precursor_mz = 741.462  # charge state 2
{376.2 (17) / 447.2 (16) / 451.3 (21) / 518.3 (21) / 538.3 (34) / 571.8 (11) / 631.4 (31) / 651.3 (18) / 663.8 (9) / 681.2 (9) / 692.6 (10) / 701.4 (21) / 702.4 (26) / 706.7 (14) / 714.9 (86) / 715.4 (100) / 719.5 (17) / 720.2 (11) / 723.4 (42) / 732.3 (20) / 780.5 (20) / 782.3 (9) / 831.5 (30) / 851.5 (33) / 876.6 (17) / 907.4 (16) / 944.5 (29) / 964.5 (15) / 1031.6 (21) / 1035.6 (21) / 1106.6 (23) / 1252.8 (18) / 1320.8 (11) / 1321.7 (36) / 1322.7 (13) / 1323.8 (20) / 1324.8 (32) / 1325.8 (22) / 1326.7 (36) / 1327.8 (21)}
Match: (+304.21)-AAALAELSK(+304.21)
Posterior probability: 0.99
PTMs: a TMTpro tag on the N-terminus and a TMTpro tag on K9 | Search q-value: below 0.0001 | Protein match: Putative endonuclease (KY5_4203c, A0A291QBY8) | Protein positions: 453-461 | Organism: Streptomyces formicae | Stretches of unproven order: none
Assignments: 538.3 (y2), 851.5 (y5), 631.4 (b4), 831.5 (b6), 944.5 (b7), 702.4 (b5), 1106.6 (y8), 1035.6 (y7), 451.3 (y1), 1031.6 (b8), 518.3 (b3), 780.5 (y4), 732.3 (prec-H2O++), 651.3 (y3), 376.2 (b1), 447.2 (b2), 964.5 (y6)

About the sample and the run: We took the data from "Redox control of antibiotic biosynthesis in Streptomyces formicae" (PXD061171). Derived from Streptomyces formicae. The sample: material: whole-cell biomass; medium: SFM agar; time: 5 days growth. Peptides were produced with trypsin as the protease. The instrument was Orbitrap Eclipse, and the fragmentation method was CID. Fragments were measured at unit resolution, so match them within 0.5 m/z.